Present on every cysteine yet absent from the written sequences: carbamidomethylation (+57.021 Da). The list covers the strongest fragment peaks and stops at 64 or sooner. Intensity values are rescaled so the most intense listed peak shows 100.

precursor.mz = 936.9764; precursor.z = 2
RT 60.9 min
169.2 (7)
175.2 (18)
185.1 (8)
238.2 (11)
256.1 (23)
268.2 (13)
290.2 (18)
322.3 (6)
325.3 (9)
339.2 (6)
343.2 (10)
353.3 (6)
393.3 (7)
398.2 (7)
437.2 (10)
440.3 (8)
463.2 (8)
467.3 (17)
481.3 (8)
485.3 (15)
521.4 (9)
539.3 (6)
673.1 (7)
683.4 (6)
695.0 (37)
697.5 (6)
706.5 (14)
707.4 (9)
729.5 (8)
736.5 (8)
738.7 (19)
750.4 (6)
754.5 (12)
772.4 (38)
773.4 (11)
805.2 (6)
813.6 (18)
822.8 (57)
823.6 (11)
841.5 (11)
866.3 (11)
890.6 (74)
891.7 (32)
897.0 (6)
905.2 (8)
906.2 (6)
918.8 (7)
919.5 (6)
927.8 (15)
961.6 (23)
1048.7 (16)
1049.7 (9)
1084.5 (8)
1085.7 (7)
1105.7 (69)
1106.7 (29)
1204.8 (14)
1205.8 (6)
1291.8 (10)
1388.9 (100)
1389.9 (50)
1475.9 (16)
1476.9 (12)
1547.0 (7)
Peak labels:
mz,ion
1388.9,y14
890.6,y8
1105.7,y11
822.8,y17++
1389.9,y14 M+1
695.0,y14++
891.7,y8 M+1
1106.7,y11 M+1
961.6,y9
738.7,y15++
175.2,y1
813.6,y17-H2O++
467.3,b6-H2O
1048.7,y10
1475.9,y15
485.3,b6
706.5,y6
1204.8,y12
1476.9,y15 M+1
866.3,y18++
1291.8,y13
1049.7,y10 M+1
729.5,y15-H2O++
1547.0,y16
398.2,b5
1205.8,y12 M+1
750.4,b9-H2O
Best candidate: AASPASPSVGSAPSPSFSLR 0.99
Modified residues: none | Theoretical neutral mass: 1871.9377 Da | Cleavages seen: 13 of 19 | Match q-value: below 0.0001 | Observed mass: 1871.938 Da

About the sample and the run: The sample was sourced from Toxoplasma gondii. Digestion: trypsin. Measurements were performed with Orbitrap Eclipse as the instrument. Fragment tolerance: 0.5 m/z.